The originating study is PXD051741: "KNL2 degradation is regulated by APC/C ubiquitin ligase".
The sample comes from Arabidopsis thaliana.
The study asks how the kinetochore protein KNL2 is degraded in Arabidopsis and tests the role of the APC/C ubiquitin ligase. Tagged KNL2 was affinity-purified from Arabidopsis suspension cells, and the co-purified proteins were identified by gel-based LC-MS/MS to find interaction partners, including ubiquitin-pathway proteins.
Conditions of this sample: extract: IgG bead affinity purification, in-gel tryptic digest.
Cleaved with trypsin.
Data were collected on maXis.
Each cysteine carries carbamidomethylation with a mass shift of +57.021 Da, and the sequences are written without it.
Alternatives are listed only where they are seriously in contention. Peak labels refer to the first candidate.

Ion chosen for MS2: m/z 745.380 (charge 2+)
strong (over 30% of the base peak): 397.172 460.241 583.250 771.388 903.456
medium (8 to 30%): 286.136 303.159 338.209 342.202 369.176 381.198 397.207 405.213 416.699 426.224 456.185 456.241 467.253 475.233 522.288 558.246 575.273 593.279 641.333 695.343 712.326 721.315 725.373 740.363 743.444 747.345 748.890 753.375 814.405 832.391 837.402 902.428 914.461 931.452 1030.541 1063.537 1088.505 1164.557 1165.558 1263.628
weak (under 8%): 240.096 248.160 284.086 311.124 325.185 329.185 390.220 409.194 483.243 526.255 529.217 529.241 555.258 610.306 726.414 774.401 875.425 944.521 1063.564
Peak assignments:
y3	397.21
y4	526.26
y7	914.46
y9	1164.56
y9 isotope	1165.56
y10	1263.63
Leading candidate: (+26.02)-TVVYSQFLESYK
Estimated confidence: very low
Next best: nothing close